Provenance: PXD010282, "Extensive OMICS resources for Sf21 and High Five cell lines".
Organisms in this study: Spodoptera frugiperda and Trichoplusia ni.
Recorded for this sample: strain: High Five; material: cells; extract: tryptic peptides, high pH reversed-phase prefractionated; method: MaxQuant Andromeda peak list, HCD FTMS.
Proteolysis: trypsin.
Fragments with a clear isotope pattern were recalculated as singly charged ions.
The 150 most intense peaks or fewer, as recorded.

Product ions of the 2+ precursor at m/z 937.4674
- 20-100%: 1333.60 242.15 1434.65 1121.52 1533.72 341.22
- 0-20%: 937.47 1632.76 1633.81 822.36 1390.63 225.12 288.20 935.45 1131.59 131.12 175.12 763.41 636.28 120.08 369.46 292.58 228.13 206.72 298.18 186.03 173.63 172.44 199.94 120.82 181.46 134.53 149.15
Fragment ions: 175.12: y(1), 225.12: b(2)-NH3, 228.13: int. QV, 242.15: b(2), 298.18: int. VTP, 341.22: b(3), 636.28: y(5), 822.36: y(6), 935.45: y(7), 937.47: p++, 1121.52: y(8), 1333.60: y(10), 1434.65: y(11), 1533.72: y(12), 1632.76: y(13)
Interpretation: LQVVTPDWLWTC[Carbamidomethyl]AER, 99%
Formula: C85H128N22O24S; Theoretical neutral mass: 1872.9193 Da; Mass error: +0.5 ppm; Share of listed intensity explained: 85%; Cleavages seen: 9 of 14; Protein: RNA polymerase II subunit A C-terminal domain phosphatase (LOC113504842, A0A7E5WSI8); Taxon: Trichoplusia ni; Observed mass: 1872.920 Da; Residues the ladder does not order: L1-Q2, P6-D7, T11-E14